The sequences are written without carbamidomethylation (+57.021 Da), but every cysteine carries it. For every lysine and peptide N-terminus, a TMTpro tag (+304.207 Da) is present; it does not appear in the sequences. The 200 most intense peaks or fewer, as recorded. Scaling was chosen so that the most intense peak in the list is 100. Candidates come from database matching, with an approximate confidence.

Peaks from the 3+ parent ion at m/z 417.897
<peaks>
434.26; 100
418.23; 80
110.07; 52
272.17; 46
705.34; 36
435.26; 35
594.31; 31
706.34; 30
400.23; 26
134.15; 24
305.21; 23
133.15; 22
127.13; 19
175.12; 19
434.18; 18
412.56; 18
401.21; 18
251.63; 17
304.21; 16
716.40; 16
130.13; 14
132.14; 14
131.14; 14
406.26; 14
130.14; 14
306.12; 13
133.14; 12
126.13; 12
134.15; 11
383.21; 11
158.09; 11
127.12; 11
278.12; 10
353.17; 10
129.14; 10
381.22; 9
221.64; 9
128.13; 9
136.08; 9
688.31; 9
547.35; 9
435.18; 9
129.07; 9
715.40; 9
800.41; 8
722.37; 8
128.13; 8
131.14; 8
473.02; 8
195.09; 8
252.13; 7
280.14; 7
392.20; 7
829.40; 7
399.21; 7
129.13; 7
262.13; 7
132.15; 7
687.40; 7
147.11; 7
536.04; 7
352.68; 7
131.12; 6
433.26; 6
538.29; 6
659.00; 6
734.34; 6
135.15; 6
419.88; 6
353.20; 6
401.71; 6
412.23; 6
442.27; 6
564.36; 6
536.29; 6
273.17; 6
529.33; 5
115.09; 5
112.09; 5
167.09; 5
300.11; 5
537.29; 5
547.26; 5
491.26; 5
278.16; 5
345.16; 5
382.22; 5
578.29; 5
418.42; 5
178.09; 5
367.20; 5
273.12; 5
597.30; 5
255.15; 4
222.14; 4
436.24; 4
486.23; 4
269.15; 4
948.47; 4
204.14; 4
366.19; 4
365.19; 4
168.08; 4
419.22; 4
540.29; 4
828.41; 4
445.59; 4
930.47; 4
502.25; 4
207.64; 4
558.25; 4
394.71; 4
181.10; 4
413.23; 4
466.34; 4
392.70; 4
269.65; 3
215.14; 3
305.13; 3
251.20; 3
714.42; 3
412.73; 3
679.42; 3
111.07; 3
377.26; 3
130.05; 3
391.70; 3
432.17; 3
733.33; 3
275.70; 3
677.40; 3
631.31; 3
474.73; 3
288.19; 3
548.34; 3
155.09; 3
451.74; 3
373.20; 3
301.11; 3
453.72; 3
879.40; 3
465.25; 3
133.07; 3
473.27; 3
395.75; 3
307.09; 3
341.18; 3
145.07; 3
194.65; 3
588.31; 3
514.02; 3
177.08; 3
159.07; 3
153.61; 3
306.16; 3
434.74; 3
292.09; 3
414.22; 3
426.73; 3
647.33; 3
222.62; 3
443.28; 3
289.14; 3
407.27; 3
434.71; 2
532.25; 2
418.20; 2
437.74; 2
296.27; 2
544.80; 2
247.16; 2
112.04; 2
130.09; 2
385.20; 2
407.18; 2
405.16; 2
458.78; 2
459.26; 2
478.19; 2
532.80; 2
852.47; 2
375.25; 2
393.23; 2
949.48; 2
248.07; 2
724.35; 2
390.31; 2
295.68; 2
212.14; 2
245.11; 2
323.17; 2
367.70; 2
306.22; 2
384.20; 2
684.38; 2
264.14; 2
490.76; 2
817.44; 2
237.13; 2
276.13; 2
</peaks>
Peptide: EIQ[Ammonia-loss]GHQPR
Certainty: leaning
Observed mass: 1250.669 Da
Peak assignments: b1 = 434.26, imm(H) = 110.07, y2 = 272.17, y6 = 705.34, y5 = 594.31, y6 iso1 = 706.34, y3 = 400.23, tag reporter = 134.15, intact tag = 305.21, tag reporter = 133.15, tag reporter = 127.13, y1 = 175.12, Q[Ammonia-loss]GHQ internal = 434.18, tag reporter = 130.13, tag reporter = 132.14, tag reporter = 131.14, a1 = 406.26, tag reporter = 130.14, Q[Ammonia-loss]GH internal = 306.12, tag reporter = 133.14, tag reporter = 126.13, tag reporter = 134.15, y3-NH3 = 383.21, y1-NH3 = 158.09, tag reporter = 127.12, y6++ = 353.17, tag reporter = 129.14, tag reporter = 128.13, y6-NH3 = 688.31, b2 = 547.35, b4 = 715.40, tag reporter = 128.13, tag reporter = 131.14, GH internal = 195.09, tag reporter = 129.13, tag reporter = 132.15, a4 = 687.40, tag reporter = 135.15, precursor-NH3+++ = 412.23, y2 iso1 = 273.17, b2-H2O = 529.33, imm(R-NH3) = 112.09, GH-CO internal = 167.09, y3-H2O = 382.22, y2-NH3 = 255.15, y4++ = 269.15, imm(H) iso1 = 111.07, b5++ = 426.73, y5-NH3++ = 289.14, b6++ = 490.76

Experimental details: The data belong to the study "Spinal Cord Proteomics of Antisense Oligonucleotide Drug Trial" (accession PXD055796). Sample origin: Homo sapiens. Experimental condition: run type: fraction series; material: spinal cord tissue; extract: high-pH reversed-phase peptide fraction; fraction: 49. The digest was prepared with trypsin. Recorded with HCD fragmentation (instrument: Orbitrap Astral).